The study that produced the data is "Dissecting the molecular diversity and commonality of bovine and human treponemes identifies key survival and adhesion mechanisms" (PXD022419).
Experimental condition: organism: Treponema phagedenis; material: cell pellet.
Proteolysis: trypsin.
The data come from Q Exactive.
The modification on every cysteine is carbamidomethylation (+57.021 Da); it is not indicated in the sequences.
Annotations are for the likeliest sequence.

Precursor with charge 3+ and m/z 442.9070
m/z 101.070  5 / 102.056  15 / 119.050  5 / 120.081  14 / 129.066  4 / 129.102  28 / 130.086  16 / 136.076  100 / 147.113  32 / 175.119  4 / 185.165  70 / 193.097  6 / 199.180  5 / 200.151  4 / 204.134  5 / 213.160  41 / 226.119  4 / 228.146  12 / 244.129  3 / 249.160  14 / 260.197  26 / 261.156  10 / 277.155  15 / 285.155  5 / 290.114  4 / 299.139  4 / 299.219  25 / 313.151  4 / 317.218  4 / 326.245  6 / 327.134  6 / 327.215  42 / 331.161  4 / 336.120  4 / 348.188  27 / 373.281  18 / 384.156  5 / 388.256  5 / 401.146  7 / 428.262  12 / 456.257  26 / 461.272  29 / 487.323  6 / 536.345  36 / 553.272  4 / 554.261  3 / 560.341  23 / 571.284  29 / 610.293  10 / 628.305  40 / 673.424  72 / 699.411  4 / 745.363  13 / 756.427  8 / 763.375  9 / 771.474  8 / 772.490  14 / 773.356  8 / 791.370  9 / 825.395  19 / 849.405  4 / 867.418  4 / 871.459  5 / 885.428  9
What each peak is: 136.08 is immonium Y | 327.22 is b3+ | 628.31 is b6+ | 536.35 is y4+ | 147.11 is y1+ | 571.28 is b5+ | 129.10 is y1-H2O+ | 260.20 is y2+ | 456.26 is b4+ | 299.22 is a3+ | 373.28 is y3+ | 130.09 is y1-NH3+ | 102.06 is immonium E | 277.16 is internal YL | 249.16 is internal YL-CO | 228.15 is b2+ | 428.26 is a4+ | 610.29 is b6-H2O+ | 791.37 is b7+ | 763.38 is a7+ | 756.43 is y6+ | 773.36 is b7-H2O+ | 327.13 is internal YY | 871.46 is y7+ | 384.16 is internal GYY | 336.12 is internal DGY | 299.14 is internal YY-CO | 699.41 is y5+ | 553.27 is b5-H2O+ | 200.15 is a2+ | 554.26 is b5-NH3+
Peptide matches:
1. RAVEDGYYLLK: 0.99
Modified residues: none; Formula: C61H95N15O18; Explained intensity: 56%; Bonds covered: 9 of 10; From protein: Electron transfer flavoprotein subunit beta (etfB, A0A0B7GYW9); Precursor neutral mass: 1325.699 Da
Probable co-eluting peptide: IVLVISNK, 2+, precursor 443.29. Ions: 213.16 is b2+ | 261.16 is y2+ | 326.25 is b3+ | 348.19 is y3+ | 461.27 is y4+ | 560.34 is y5+ | 673.42 is y6+ | 772.49 is y7+